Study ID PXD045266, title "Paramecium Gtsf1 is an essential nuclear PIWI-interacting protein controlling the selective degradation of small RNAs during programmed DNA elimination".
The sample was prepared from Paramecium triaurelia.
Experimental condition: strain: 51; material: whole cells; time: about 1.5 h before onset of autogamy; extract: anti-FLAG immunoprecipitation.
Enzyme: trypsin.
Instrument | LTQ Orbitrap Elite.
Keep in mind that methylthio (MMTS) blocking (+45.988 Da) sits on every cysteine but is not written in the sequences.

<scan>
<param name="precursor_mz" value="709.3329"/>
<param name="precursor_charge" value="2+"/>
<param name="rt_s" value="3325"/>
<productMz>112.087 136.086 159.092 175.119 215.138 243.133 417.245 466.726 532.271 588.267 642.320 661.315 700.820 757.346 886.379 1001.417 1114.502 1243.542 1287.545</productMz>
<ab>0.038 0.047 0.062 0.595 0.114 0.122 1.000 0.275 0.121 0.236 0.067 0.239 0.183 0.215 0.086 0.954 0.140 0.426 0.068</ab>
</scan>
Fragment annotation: {"y1 +R": 175.119, "y3 +LE": 417.245, "y4 +D": 532.271, "y5 +E": 661.315, "y7^2+ +RD": 466.726, "y9^2+ +QD": 588.267, "b2 +IE": 243.133, "b5 +QDR": 642.320, "b6 +D": 757.346, "b8 +ED": 1001.417, "b9 +L": 1114.502, "b10 +E": 1243.542, "y10-NH3": 1287.545, "a2": 215.138, "precursor-NH3^2+": 700.820, "Imm-R-NH3": 112.087}
Peptide: IEQDRDEDLER (0.99)
Modified residues: none | Explained intensity: 96% | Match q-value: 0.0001 | Measured neutral mass: 1416.651 Da | Order taken from the database: I1-E2, Q3-D4